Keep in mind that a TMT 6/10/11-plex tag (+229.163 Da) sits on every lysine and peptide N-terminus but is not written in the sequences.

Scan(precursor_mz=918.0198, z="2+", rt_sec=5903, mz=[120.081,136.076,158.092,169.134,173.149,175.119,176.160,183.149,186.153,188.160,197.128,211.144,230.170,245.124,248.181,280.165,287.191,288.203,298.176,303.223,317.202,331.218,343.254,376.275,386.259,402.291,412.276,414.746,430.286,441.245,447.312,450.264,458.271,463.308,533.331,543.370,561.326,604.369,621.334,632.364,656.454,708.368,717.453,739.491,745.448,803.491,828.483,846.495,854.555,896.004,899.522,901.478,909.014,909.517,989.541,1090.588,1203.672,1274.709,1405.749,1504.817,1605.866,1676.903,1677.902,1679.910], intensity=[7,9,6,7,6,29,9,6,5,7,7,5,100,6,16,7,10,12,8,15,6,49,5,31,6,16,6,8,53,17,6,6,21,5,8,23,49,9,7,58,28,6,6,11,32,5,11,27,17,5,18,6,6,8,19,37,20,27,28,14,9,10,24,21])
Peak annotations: {"intact tag": 230.17, "b4": 632.36, "b2": 430.29, "b1": 331.22, "b3": 561.33, "y10": 1090.59, "b5": 745.45, "y1": 175.12, "y13": 1405.75, "b6": 846.50, "y12": 1274.71, "y4": 458.27, "y11": 1203.67, "y9": 989.54, "b7-H2O": 899.52, "y4-NH3": 441.25, "a2": 402.29, "a1": 303.22, "y14": 1504.82, "b6-H2O": 828.48, "Y immonium": 136.08, "a4": 604.37, "p-H2O^2 13C": 909.52, "a3": 533.33, "int PLS": 298.18, "y5": 621.33, "int PLS-H2O": 280.17, "int PV-CO": 169.13, "int PV": 197.13, "y6": 708.37, "y8-NH3": 901.48, "y2-NH3": 245.12, "p-H2O^2": 909.01, "a5": 717.45, "b2-H2O": 412.28, "int PL-CO": 183.15, "y1-NH3": 158.09, "int PL": 211.14}
Peptide: TVMAITAPLSYPVSR [firm, 99%]
Mods: only the fixed ones
Theoretical neutral mass: 1834.0225 Da
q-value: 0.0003
Observed mass: 1834.025 Da
Order not fixed by the main ion series: A7-L9, P12-S14

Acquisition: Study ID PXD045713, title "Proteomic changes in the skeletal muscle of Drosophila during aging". Origin (species): Drosophila melanogaster. The sample: run type: fraction series; strain: w1118; material: thorax (skeletal muscle), male; mixed conditions: age 1 week and 8 weeks; fraction: 13. The sample was digested using trypsin. Instrument = Orbitrap Fusion; fragmentation = HCD.